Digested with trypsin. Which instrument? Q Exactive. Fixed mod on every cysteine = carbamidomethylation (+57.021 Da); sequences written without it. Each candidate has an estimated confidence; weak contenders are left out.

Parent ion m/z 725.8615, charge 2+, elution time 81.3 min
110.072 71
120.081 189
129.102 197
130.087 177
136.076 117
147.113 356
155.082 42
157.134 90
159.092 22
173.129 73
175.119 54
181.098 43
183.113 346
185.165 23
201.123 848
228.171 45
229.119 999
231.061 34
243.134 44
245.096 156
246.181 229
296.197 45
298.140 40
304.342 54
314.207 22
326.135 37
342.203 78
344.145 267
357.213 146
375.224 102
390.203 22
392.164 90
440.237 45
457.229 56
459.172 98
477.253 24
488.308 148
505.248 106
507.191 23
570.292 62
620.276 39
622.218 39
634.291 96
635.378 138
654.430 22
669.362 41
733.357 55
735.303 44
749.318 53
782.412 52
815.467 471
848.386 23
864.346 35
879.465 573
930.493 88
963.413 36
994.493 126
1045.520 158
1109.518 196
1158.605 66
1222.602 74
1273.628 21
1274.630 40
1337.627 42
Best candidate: LDLDDPM(+15.99)FLEVK
Posterior probability: 99%
Modifications: oxidation on M7; Formula: C65H103N13O22S; Calculated monoisotopic mass: 1449.7061 Da; Share of listed intensity explained: 82%; Bond coverage: 11 of 11
Labelled peaks: 120.081 -> immonium F, 129.102 -> y1-H2O, 130.087 -> y1-NH3, 147.113 -> y1, 201.123 -> a2, 228.171 -> y2-H2O, 229.119 -> b2, 231.061 -> internal DD, 243.134 -> internal LE, 245.096 -> internal PM(+15.99), 246.181 -> y2, 314.207 -> a3, 342.203 -> b3, 344.145 -> internal DLD, 357.213 -> y3-H2O, 375.224 -> y3, 390.203 -> internal FLE, 392.164 -> internal PM(+15.99)F, 440.237 -> y7^2, 457.229 -> b4, 459.172 -> internal DLDD, 488.308 -> y4, 505.248 -> internal PM(+15.99)FL, 507.191 -> internal DPM(+15.99)F, 634.291 -> internal PM(+15.99)FLE, 635.378 -> y5, 733.357 -> internal PM(+15.99)FLEV, 782.412 -> y6, 815.467 -> y7-CH4SO, 879.465 -> y7, 930.493 -> y8-CH4SO, 963.413 -> b8, 994.493 -> y8, 1045.520 -> y9-CH4SO, 1109.518 -> y9, 1158.605 -> y10-CH4SO, 1222.602 -> y10, 1273.628 -> y11-CH4SO, 1337.627 -> y11